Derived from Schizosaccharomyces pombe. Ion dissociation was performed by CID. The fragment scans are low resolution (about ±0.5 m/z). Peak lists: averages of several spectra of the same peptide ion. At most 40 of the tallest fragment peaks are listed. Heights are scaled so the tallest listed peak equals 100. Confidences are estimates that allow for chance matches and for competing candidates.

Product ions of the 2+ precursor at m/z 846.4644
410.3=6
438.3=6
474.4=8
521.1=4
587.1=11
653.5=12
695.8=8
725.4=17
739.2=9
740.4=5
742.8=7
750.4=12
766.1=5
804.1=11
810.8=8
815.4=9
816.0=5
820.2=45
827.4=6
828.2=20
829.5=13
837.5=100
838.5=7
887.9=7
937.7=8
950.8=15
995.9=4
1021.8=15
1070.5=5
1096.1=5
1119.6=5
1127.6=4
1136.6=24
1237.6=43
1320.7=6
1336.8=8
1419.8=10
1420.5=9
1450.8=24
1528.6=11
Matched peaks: 1237.6 y11, 1136.6 y10, 1450.8 y13, 725.4 b7-NH3, 1021.8 y9, 950.8 y8, 750.4 y6, 653.5 b6-H2O, 587.1 y5, 474.4 y4, 1336.8 y12, 410.3 y7-H2O^2+, 438.3 b4-NH3, 827.4 a8, 1119.6 y10-NH3
Interpretation: QLNVTDALSYLDLVK
Probability: 99%
Mods: none | Explained intensity: 39% | Backbone bonds with an ion: 9 of 14 | Species: Schizosaccharomyces pombe